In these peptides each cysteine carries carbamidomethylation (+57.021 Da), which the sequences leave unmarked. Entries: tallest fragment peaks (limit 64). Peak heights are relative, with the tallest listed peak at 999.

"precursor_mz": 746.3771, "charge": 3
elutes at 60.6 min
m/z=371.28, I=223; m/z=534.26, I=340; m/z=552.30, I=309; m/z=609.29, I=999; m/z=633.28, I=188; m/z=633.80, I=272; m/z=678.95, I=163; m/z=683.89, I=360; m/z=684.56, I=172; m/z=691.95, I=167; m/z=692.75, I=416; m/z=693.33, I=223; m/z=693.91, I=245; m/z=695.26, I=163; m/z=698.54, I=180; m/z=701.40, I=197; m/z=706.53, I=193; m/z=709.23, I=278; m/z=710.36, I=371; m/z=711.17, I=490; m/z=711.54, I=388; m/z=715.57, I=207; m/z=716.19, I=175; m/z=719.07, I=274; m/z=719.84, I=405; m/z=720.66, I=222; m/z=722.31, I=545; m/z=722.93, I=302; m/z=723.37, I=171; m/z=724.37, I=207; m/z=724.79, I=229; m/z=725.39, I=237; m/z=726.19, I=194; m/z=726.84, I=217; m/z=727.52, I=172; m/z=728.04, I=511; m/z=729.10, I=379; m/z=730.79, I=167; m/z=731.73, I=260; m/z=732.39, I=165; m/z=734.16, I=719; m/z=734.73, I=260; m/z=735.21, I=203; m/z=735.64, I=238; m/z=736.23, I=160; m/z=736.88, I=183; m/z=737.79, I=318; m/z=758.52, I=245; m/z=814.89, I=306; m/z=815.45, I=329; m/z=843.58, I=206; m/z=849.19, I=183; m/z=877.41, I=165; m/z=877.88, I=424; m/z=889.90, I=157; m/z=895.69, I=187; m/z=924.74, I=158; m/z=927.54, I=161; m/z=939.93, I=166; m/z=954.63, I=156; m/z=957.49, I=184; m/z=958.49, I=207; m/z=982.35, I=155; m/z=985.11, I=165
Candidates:
1. TVAVIGPNSDVTETMIGNYAGK	0.90
Modifications: none | Formula: C96H157N25O34S | Error: +2.2 ppm | Explained intensity: 28% | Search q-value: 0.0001
Peak assignments: 371.28 [b4+]; 534.26 [y5-H2O+]; 552.30 [y5+]; 609.29 [y6+]; 683.89 [b14-H2O++]; 692.75 [b14++]; 722.31 [y7+]; 758.52 [b15++]; 814.89 [b16++]; 843.58 [b17++]; 849.19 [y16++]; 877.88 [y17++]; 954.63 [b10+ or y9+]

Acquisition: The biological material was derived from Arabidopsis thaliana. Seedlings grown 12 days on Cu-sufficient or Cu-deficient plates; TST-AGO1 complexes purified on Strep-Tactin XT; short SDS-PAGE, in-gel trypsin digestion, C18 desalting; nanoLC C18 60 min gradient, Orbitrap Fusion positive DDA Top50 with CID ion-trap MS/MS. Sample conditions: strain: Col-0; material: seedlings; time: 12 days growth; extract: Strep-Tactin affinity purification of TST-AGO1 complexes. The digesting enzyme was trypsin. MS2 spectra: CID, acquired on Orbitrap Fusion. MS2 resolution: low (0.5 m/z tolerance).